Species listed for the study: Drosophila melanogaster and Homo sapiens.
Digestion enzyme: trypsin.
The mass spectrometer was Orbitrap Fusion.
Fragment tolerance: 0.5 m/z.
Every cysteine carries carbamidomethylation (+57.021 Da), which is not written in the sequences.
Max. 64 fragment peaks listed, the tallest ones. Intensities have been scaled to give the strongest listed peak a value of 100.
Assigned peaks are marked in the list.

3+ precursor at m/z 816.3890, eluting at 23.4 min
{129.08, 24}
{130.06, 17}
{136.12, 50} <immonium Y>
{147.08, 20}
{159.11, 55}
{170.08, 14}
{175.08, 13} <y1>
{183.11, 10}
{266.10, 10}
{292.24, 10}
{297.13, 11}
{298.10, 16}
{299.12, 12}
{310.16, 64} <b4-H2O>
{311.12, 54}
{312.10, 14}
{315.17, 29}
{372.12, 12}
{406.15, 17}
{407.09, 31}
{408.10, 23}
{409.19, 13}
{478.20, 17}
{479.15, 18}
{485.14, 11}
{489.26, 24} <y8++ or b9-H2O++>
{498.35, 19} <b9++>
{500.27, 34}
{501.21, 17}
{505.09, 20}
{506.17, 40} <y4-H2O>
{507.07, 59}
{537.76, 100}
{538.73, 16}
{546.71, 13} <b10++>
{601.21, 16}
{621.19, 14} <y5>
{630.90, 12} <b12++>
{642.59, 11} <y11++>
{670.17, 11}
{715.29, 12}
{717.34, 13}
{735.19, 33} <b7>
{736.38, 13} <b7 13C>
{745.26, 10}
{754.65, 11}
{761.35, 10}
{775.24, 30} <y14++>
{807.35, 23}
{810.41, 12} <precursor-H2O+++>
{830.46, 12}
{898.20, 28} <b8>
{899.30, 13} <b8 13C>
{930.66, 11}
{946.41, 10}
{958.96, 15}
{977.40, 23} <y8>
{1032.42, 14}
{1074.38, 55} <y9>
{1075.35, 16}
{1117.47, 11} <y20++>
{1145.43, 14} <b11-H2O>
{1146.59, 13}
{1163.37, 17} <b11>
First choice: GRGGYEDYPPAPLPPQMPYGER, 0.99
Modifications: none
Elemental formula: C110H159N29O33S